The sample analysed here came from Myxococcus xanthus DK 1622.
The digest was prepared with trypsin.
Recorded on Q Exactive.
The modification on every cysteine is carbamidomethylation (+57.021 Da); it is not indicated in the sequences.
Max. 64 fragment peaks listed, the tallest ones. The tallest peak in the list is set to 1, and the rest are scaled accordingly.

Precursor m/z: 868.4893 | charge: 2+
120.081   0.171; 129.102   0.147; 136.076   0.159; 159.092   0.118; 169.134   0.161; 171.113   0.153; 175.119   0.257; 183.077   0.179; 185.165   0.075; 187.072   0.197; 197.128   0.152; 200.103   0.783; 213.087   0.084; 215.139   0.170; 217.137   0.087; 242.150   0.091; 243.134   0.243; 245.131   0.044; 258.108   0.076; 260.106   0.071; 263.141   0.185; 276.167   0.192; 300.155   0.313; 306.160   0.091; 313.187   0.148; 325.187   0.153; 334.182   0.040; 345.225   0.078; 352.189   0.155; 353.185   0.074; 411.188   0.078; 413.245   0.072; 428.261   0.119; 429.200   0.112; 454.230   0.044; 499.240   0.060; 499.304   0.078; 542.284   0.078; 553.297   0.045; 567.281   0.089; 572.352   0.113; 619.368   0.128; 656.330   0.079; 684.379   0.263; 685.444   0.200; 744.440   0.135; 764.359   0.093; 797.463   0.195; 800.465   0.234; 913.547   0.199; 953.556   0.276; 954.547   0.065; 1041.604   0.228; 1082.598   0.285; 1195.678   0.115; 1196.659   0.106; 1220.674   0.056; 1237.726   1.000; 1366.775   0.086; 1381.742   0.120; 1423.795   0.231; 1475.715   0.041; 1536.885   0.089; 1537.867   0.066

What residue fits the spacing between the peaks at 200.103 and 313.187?
Measured gap 113.084 versus residue mass 113.084: a match to leucine or isoleucine (L/I).

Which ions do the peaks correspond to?
y(1) 175.119
y(3) 345.225
y(6) 572.352
y(8) 800.465
y(9) 913.547
y(10) 1041.604
y(12) 1237.726
y(12)²⁺ 619.368
y(13) 1366.775
y(14) 1423.795
y(15) 1536.885
b(2) 200.103
b(3) 313.187
b(2)-NH3 183.077
b(4)-NH3 353.185
int. PV-CO 169.134
int. LG 171.113
int. GE 187.072
int. PV 197.128
int. QL 242.150
int. LGE 300.155
int. PVQ 325.187
int. EPVQ 454.230
int. PVQLD 553.297

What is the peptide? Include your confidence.
#1 AQLGEPVQLDLGGLGIR - 99%